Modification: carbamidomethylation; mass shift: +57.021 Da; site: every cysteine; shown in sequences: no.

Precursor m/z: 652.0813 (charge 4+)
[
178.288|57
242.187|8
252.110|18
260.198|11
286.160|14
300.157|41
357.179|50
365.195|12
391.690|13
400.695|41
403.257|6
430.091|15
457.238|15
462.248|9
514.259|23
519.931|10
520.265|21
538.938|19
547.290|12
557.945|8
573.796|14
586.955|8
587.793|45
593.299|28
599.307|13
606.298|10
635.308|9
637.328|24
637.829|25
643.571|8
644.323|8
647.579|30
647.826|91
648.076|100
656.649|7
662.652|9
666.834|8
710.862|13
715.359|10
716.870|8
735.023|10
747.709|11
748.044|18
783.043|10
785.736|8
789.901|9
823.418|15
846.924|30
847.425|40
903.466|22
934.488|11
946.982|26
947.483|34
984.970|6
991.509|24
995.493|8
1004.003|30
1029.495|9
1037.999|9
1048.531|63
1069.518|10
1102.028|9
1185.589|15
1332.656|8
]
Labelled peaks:
ion	m/z
y2 +IK	260.198
y3 +E(+14.02)	403.257
y9	934.488
y10 +G	991.509
y11 +G	1048.531
y12 +H	1185.589
y12++	593.299
y13 +F	1332.656
y13++	666.834
y15++ +FV	789.901
y16++ +N	846.924
y17++ +L	903.466
y18++ +S	946.982
y19++ +N	1004.003
y20+++ +H	715.359
y21+++ +P	747.709
y23+++ +NL	823.418
b2 +HN	252.110
b3 +L	365.195
b4 +P	462.248
b5 +H	599.307
b5++	300.157
b6++ +N	357.179
b7++ +S	400.695
b8++ +L	457.238
b9++ +N	514.259
b10++ +F	587.793
b11++ +V	637.328
b12++ +F	710.862
b13+++ +H	519.931
b14+++ +G	538.938
b15+++ +G	557.945
b16+++ +S	586.955
b20++	1037.999
b21++ +Q	1102.028
b21+++	735.023
y2-H2O	242.187
y19-NH3++	995.493
b7-H2O++	391.690
b20-NH3++	1029.495
precursor-H2O++++	647.579
precursor-NH3++++	647.826
b11++ 13C	637.829
precursor-NH3++++ 13C	648.076
y21+++ 13C	748.044
y16++ 13C	847.425
y18++ 13C	947.483
Rank 1: HNLPHNSLNFVFHGGSGSTAQE(+14.02)IK
Estimated probability: 90%
Mass error: +4.9 ppm; Share of listed intensity explained: 83%; Backbone bonds with an ion: 19 of 23; Taxon: Escherichia coli; Observed mass: 2604.296 Da

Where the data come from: Sample source (organism): Escherichia coli. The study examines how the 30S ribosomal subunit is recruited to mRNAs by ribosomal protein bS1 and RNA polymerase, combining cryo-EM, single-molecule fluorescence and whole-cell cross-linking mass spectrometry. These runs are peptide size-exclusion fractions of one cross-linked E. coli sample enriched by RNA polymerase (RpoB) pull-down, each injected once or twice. Recorded for this sample: fraction: peptide SEC fraction 8. The sample was digested using trypsin. The fragmentation method was HCD, and the measurements were made on Orbitrap Fusion Lumos.